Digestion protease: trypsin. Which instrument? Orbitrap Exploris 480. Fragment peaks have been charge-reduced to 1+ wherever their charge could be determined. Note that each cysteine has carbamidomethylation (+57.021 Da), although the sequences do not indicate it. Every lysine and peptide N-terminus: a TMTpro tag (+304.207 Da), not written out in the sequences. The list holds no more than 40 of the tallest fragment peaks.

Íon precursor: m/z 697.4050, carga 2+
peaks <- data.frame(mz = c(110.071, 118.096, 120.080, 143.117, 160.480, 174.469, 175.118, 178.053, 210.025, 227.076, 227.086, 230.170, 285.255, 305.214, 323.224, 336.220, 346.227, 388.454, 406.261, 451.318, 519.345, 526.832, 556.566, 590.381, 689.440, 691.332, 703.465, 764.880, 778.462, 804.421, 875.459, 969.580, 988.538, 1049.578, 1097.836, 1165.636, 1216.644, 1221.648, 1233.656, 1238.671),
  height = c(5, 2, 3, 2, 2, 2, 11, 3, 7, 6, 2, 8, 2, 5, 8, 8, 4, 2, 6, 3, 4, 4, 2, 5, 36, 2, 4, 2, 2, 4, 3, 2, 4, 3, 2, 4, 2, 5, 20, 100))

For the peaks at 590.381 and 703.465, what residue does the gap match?
Spacing 113.084 -> leucine or isoleucine (L/I), residue mass 113.084.

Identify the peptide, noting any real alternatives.
TIALGSSDGLR
ID confidence: confident

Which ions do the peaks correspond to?
mz,ion
175.118,y1
305.214,whole tag
406.261,b1
519.345,b2
590.381,b3
691.332,y7
703.465,b4
804.421,y8
875.459,y9
988.538,y10
1049.578,b8

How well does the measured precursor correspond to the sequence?
Error in ppm: +4.1 (calculated m/z 697.4021).